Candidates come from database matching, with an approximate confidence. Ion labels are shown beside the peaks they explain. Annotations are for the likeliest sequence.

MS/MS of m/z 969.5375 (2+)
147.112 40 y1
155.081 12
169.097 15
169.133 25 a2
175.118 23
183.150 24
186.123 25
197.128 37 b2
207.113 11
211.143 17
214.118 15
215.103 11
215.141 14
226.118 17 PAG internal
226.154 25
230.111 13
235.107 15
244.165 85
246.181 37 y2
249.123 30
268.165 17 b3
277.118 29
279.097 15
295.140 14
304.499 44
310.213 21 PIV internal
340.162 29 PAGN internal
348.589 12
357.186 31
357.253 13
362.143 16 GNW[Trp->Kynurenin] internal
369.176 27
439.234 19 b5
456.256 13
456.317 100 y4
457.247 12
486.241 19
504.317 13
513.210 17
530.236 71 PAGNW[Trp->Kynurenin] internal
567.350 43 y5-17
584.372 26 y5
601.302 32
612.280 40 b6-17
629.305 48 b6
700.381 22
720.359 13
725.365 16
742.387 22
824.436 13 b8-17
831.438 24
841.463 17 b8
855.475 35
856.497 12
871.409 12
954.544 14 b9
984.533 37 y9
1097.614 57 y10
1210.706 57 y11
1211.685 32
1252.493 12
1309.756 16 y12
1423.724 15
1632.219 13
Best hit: VPAGNW[Trp->Kynurenin]VLIEGVDQPIVK (90%)
Mods: oxidation to kynurenine on W6 | Chemical formula: C89H144N22O26 | Calculated mass: 1937.0622 Da | Precursor mass error: -0.9 ppm | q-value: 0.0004 | Organism: Homo sapiens | Order not fixed by the main ion series: V1-P2, G4-N5, E10-D13, P15-I16

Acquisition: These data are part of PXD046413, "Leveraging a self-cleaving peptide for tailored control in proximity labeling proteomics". Species of origin: Homo sapiens. The sample: material: cells; extract: streptavidin pull-down of biotinylated proteins. The enzyme used for digestion was trypsin. Note that the instrument was Q Exactive HF. Processing: isotope clusters collapsed and converted to charge 1; other peaks left as measured.